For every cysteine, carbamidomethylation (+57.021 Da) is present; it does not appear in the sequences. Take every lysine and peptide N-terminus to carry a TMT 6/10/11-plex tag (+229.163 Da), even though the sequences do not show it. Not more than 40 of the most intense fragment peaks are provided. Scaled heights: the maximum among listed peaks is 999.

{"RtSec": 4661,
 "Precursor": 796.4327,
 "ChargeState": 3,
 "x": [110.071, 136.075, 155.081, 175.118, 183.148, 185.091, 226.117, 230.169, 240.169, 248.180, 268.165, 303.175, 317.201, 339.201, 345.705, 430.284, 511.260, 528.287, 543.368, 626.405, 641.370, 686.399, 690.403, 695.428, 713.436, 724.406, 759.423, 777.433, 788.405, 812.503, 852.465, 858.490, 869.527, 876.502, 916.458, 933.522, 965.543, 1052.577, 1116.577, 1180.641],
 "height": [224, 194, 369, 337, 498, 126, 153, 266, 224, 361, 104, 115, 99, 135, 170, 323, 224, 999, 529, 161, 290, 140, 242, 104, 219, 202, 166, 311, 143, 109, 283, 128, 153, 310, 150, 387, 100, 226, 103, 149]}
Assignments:
175.12,y1 +R
303.18,y2 +Q
528.29,y4 +PQ
641.37,y5 +L
788.41,y6 +M[+15.9949]
916.46,y7 +Q
1116.58,y9 +SL
317.20,b1 +S
430.28,b2 +L
543.37,b3 +L
690.40,b4 +M[+15.9949]
777.43,b5 +S
876.50,b6 +V
933.52,b7 +G
511.26,y4-NH3
724.41,y6-CH4SO
852.47,y7-CH4SO
965.54,y8-CH4SO
1052.58,y9-CH4SO
1180.64,y10-CH4SO
626.41,b4-CH4SO
713.44,b5-CH4SO
759.42,b5-H2O
812.50,b6-CH4SO
858.49,b6-H2O
869.53,b7-CH4SO
155.08,internal-GP
226.12,internal-PQ
268.17,internal-GPI
339.20,internal-PIQ
230.17,cleaved tag
Suggested sequence: SLLM[+15.9949]SVGPIQSLQM[+15.9949]LPQQR - 0.99
PTMs: oxidation on M4 and oxidation on M14; Calculated monoisotopic mass: 2386.2915 Da; Error: -6.4 ppm; Matched intensity: 79%; Cleavages seen: 14 of 18; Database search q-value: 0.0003; From protein: RNA-binding protein 33 (Rbm33, Q9CXK9); Protein positions: 1177-1195; Neutral mass: 2386.276 Da; Order not fixed by the main ion series: P8-Q10, S11-L12, P16-Q17

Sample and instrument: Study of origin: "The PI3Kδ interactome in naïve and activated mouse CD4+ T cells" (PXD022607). Source species: Mus musculus. Conditions of this sample: material: CD4+ T cell blasts; extract: streptavidin affinity purification; mixed: p110δ-AviTag vs control pull-down, unstimulated vs TCR-stimulated. The peptides come from proteins digested with trypsin. The fragmentation method was HCD, and the measurements were made on Q Exactive Plus.